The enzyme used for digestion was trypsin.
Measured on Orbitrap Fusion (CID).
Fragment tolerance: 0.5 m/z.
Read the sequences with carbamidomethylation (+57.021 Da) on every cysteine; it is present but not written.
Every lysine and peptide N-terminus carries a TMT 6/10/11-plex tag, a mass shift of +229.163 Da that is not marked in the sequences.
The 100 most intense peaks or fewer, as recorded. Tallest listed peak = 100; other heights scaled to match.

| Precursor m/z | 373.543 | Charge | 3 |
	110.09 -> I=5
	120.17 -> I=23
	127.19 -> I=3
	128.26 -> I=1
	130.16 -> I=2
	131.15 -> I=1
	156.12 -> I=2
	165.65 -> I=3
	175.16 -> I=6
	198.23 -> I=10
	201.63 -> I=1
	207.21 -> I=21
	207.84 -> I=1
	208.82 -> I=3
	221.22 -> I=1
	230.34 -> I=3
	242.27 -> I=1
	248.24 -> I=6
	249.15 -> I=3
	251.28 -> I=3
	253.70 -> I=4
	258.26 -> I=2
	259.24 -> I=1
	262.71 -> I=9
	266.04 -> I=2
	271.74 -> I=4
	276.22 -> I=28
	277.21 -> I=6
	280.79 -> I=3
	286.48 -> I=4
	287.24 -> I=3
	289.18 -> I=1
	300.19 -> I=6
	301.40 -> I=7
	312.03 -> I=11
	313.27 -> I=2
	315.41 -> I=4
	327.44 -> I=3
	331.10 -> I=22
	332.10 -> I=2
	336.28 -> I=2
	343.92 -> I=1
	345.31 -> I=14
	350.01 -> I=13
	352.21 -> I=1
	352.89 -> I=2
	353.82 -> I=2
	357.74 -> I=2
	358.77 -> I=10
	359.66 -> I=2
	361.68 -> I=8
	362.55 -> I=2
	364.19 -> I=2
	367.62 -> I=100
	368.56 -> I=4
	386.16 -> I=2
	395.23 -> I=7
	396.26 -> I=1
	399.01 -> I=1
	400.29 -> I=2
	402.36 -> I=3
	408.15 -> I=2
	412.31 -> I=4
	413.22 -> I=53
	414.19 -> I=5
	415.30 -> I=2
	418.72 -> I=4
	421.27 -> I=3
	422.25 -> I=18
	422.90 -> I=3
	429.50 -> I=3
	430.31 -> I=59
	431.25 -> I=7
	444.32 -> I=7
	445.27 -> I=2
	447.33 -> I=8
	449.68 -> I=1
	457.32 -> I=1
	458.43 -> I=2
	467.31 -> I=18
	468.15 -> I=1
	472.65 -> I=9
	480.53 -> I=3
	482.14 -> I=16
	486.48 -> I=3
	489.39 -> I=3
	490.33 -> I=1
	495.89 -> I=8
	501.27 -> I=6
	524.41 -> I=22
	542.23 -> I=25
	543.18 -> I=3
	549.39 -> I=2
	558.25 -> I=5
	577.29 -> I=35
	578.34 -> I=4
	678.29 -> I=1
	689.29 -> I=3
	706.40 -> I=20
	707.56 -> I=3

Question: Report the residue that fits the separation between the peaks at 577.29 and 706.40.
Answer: That is a gap of 129.11, so it matches glutamate (E) (residue mass 129.04).

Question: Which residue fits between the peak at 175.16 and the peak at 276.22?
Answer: The gap comes to 101.06. The residue that fits is threonine (T), residue mass 101.05.

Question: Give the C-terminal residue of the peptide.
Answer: Arginine, i.e. R.

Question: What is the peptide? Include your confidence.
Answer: TVFEHTR (almost certain)

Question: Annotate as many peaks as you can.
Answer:
| m/z | ion |
|---|---|
| 367.62 | precursor-18^3+ |
| 430.31 | b(2) |
| 413.22 | y(3) |
| 577.29 | b(3) |
| 276.22 | y(2) |
| 542.23 | y(4) |
| 120.17 | imm(F) |
| 331.10 | b(1) |
| 207.21 | y(3)^2+ |
| 706.40 | b(4) |
| 422.25 | b(5)^2+ |
| 345.31 | y(5)^2+ |
| 472.65 | b(6)^2+ |
| 262.71 | y(4)-18^2+ |
| 431.25 | b(2) M+1 |
| 175.16 | y(1) |
| 414.19 | y(3) M+1 |
| 110.09 | imm(H) |
| 578.34 | b(3) M+1 |
| 412.31 | b(2)-18 |
| 689.29 | y(5) |
| 543.18 | y(4) M+1 |
| 707.56 | b(4) M+1 |